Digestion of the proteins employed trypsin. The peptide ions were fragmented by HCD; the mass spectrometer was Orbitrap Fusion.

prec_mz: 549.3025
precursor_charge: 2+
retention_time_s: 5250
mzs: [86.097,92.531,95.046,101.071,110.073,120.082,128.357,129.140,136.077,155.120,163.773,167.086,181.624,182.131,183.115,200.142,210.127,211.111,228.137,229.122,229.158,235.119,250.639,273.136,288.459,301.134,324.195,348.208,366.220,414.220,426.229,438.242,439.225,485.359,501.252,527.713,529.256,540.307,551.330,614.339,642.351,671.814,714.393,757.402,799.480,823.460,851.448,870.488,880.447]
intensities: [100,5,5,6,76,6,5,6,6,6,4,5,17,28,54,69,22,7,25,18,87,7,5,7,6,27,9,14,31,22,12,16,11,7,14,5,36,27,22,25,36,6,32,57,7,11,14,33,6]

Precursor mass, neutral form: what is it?
The calculation (m/z − 1.00728) × 2 returns 1096.590 Da.

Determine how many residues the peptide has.
The peptide is 9 residues long.

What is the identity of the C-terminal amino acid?
L/I, leucine or isoleucine.

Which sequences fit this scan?
QVIDLYHPL, firm, 99%

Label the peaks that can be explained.
86.097 = imm. L/I | 101.071 = a(1) | 110.073 = imm. H | 136.077 = imm. Y | 200.142 = a(2) | 210.127 = b(2)-H2O | 211.111 = b(2)-NH3 | 228.137 = b(2) | 229.122 = internal ID | 229.158 = y(2) | 273.136 = internal YH-CO | 301.134 = internal YH | 324.195 = b(3)-NH3 | 348.208 = y(3)-H2O | 366.220 = y(3) | 414.220 = internal LYH | 426.229 = b(7)-H2O++ | 438.242 = b(4)-H2O | 439.225 = b(4)-NH3 | 540.307 = precursor-H2O++ | 551.330 = b(5)-H2O | 714.393 = b(6)-H2O | 757.402 = y(6) | 851.448 = b(7)-H2O | 870.488 = y(7)

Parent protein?
Cysteine--tRNA ligase, chloroplastic/mitochondrial (SYCO, F4IPY2), residues 341 to 349; number of other genes with the same peptide: 1.

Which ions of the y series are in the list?
y2, y3, y6 and y7.

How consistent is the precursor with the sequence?
Error in ppm: -1.1 (calculated m/z 549.3031).